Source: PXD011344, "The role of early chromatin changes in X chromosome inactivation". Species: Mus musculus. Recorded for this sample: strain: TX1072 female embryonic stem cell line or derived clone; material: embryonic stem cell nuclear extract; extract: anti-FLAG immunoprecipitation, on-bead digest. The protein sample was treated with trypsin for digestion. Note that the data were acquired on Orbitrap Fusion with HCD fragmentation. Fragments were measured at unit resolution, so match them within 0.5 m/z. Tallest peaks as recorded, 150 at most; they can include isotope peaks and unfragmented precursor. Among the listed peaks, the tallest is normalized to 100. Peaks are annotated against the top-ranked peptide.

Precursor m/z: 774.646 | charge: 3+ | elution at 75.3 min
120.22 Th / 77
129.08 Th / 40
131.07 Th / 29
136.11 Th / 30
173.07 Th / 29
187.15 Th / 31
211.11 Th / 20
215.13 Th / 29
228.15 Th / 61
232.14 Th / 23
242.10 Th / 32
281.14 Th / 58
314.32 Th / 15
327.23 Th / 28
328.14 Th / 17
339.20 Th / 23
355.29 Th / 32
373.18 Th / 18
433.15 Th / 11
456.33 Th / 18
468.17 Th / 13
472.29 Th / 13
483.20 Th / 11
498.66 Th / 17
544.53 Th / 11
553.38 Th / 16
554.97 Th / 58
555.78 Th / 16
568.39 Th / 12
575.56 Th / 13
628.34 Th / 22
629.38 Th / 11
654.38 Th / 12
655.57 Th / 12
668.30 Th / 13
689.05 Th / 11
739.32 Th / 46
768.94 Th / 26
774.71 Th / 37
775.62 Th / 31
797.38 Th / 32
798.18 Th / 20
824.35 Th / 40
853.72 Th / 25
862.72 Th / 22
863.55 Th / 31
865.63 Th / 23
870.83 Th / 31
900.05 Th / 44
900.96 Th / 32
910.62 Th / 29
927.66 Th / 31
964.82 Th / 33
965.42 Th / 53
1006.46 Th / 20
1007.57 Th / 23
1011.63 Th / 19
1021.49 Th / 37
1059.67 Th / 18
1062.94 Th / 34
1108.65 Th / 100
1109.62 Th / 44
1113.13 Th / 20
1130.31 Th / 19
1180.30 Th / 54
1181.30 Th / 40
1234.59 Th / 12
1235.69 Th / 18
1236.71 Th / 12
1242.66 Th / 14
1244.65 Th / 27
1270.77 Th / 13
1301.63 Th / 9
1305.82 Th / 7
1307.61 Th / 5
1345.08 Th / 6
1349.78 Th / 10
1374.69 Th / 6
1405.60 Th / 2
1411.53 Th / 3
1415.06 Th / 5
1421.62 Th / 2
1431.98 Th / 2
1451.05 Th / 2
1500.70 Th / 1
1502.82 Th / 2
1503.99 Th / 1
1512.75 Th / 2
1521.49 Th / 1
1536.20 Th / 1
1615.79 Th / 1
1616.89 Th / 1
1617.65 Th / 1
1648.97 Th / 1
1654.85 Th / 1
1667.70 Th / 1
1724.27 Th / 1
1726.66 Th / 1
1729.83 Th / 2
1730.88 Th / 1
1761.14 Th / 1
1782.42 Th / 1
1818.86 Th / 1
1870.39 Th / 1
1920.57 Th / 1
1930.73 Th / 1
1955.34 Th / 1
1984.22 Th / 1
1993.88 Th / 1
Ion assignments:
  281.14 y2
  373.18 b3
  187.15 b3^2+
  1421.62 b12
  1667.70 b14
  862.72 b15^2+
  575.56 b15^3+
  964.82 b17^2+
  1021.49 b18^2+
  433.15 y4-H2O
  483.20 b4-H2O
  120.22 imm(F)
Rank 1: DEKKEESEESDDDMGFGLFD
P(correct): 0.90
Other possibilities: none close
Modifications: none
Explained intensity: 15%
Bond coverage: 6 of 19
Precursor neutral mass: 2320.916 Da
Order not shown by the fragments: D1-K3, K4-D12, D13-M14, F16-G17, F19-D20